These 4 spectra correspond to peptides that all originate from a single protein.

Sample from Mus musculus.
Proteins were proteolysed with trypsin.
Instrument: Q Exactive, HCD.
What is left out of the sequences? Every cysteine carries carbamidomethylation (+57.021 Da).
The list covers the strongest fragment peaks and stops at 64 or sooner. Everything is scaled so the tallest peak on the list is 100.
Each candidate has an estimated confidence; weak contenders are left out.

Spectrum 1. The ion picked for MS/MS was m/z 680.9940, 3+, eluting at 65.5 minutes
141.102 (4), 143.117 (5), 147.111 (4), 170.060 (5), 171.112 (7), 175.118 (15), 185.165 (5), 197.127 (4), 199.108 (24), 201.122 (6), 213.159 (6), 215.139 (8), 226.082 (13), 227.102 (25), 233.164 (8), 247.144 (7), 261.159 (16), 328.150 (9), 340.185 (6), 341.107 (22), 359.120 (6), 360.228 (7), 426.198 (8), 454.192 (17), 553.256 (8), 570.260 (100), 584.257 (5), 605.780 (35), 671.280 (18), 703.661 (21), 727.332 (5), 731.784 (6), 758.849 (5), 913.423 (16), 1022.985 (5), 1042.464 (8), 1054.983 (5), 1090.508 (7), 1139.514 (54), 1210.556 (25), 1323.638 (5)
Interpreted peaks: [(175.12, "y1+"), (584.26, "y4+"), (671.28, "y5+"), (913.42, "y6+"), (1042.46, "y7+"), (1139.51, "y8+"), (570.26, "y8++"), (1210.56, "y9+"), (605.78, "y9++"), (1323.64, "y10+"), (359.12, "b3+"), (727.33, "y11-NH3++"), (226.08, "b2-H2O+"), (341.11, "b3-H2O+"), (454.19, "b4-H2O+"), (553.26, "b5-H2O+"), (185.17, "LV-CO internal"), (199.11, "PE-CO internal"), (213.16, "LV internal"), (227.10, "PE internal"), (233.16, "FL-CO internal"), (247.14, "VF internal"), (261.16, "FL internal"), (360.23, "LVF internal")]
Candidate peptides:
1) ENDLVFLAPEK[GG]SYMDR - confident, 99%

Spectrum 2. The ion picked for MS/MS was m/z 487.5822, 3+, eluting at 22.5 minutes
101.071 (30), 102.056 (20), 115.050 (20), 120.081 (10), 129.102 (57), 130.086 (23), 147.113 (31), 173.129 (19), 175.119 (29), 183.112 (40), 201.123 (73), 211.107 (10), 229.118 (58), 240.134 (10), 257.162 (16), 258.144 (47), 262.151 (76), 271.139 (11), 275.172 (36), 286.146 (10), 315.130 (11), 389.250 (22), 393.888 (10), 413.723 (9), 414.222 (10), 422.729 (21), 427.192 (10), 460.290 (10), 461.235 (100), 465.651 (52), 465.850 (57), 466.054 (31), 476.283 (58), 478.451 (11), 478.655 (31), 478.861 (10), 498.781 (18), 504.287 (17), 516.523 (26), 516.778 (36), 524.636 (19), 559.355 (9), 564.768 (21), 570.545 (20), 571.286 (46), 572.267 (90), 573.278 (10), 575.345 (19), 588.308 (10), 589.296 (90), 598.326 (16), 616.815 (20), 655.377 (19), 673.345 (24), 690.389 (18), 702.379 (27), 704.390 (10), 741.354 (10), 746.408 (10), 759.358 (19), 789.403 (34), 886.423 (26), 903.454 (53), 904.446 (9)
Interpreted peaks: [(147.11, "y1+"), (275.17, "y2+"), (461.24, "y4+"), (589.30, "y5+"), (702.38, "y6+"), (789.40, "y7+"), (903.45, "y8+"), (616.82, "y10++"), (229.12, "b2+"), (759.36, "b6+"), (129.10, "y1-H2O+"), (130.09, "y1-NH3+"), (257.16, "y2-H2O+"), (258.14, "y2-NH3+"), (571.29, "y5-H2O+"), (572.27, "y5-NH3+"), (286.15, "y5-H2O++"), (886.42, "y8-NH3+"), (211.11, "b2-H2O+"), (741.35, "b6-H2O+"), (201.12, "a2+"), (315.13, "QGE internal"), (101.07, "imm Q"), (102.06, "imm E")]
Candidate peptides:
1) IDSK[GG]NSLQGEQK - confident, 99%

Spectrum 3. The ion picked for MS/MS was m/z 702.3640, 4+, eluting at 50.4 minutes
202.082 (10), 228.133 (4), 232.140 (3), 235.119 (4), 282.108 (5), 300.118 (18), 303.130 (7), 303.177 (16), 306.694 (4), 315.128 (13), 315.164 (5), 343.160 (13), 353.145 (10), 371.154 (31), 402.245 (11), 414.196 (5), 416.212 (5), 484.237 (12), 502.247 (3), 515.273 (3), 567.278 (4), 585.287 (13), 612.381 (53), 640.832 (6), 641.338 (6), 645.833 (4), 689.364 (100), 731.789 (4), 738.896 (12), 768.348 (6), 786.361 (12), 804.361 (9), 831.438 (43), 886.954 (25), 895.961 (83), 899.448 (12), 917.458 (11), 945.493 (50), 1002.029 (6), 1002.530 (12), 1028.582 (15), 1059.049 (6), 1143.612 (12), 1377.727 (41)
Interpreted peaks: [(232.14, "y2+"), (303.18, "y3+"), (402.25, "y4+"), (612.38, "y6+"), (306.69, "y6++"), (1028.58, "y9+"), (1143.61, "y10+"), (640.83, "y11++"), (1377.73, "y12+"), (689.36, "y12++"), (738.90, "y13++"), (831.44, "y15++"), (895.96, "y16++"), (945.49, "y17++"), (1002.03, "y18++"), (1059.05, "y19++"), (502.25, "b5+"), (804.36, "b8+"), (917.46, "b9+"), (886.95, "y16-H2O++"), (300.12, "b3-H2O+"), (371.15, "b4-H2O+"), (484.24, "b5-H2O+"), (585.29, "b6-H2O+"), (786.36, "b8-H2O+"), (899.45, "b9-H2O+"), (202.08, "SN internal"), (228.13, "NL internal"), (235.12, "PH internal"), (303.13, "TSN internal"), (315.13, "EGQ internal"), (315.16, "SNL internal"), (414.20, "VEGQ internal"), (416.21, "LTSN internal"), (641.34, "y11++ iso1"), (1002.53, "y18++ iso1")]
Candidate peptides:
1) ESTALTSNLVEGQVPHDSSK[GG]PLVAGR - confident, 99%

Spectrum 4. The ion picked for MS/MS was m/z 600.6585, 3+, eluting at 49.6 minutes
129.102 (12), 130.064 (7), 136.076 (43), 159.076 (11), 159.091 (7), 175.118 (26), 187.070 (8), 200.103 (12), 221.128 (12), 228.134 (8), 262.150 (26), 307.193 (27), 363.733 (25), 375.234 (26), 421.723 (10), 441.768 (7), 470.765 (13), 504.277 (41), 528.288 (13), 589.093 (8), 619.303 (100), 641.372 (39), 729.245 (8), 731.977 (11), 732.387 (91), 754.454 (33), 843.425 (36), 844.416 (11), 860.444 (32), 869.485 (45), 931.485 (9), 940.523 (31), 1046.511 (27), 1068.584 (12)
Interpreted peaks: [(175.12, "y1+"), (262.15, "y2+"), (375.23, "y3+"), (504.28, "y4+"), (619.30, "y5+"), (732.39, "y6+"), (860.44, "y7+"), (931.49, "y8+"), (1046.51, "y9+"), (528.29, "b3+"), (641.37, "b4+"), (754.45, "b5+"), (869.49, "b6+"), (940.52, "b7+"), (470.77, "b7++"), (1068.58, "b8+"), (843.43, "y7-NH3+"), (421.72, "y7-H2O++"), (159.08, "DA-CO internal"), (187.07, "DA internal"), (200.10, "AQ internal")]
Candidate peptides:
1) RK[GG]EILDAQLDELSR - confident, 99%

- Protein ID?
  Probable helicase senataxin (Setx, A2AKX3).